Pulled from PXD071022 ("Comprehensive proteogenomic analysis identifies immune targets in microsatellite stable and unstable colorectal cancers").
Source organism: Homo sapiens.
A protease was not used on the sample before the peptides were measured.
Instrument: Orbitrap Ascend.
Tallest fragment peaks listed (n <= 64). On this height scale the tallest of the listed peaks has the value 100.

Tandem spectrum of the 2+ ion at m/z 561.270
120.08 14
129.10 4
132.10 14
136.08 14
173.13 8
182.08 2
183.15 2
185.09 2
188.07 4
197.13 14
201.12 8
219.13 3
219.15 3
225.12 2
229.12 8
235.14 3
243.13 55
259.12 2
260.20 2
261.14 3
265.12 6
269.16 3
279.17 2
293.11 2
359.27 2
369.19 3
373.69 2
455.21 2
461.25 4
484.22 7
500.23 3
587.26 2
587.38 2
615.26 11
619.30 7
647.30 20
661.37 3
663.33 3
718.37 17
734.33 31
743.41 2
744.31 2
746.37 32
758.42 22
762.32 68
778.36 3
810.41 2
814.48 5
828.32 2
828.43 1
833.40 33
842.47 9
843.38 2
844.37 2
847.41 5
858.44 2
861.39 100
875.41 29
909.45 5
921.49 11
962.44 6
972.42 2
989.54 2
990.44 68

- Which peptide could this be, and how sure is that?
  1) DPDRMFVEL - very strong

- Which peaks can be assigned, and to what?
  132.10  y1
261.14  y2
909.45  y7
484.22  b4
615.26  b5
762.32  b6
861.39  b7
990.44  b8
243.13  y2-H2O
744.31  b6-H2O
843.38  b7-H2O
844.37  b7-NH3
185.09  a2
587.26  a5
734.33  a6
833.40  a7
962.44  a8
201.12  VE-CO internal
229.12  VE internal
369.19  PDR internal
500.23  PDRM internal
647.30  PDRMF internal
746.37  PDRMFV internal
120.08  imm F

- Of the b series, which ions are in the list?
  b4, b5, b6, b7 and b8.

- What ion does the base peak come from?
  m/z 861.39 is assigned as b7, that is, the first 7 residues (DPDRMFV), charge 1+.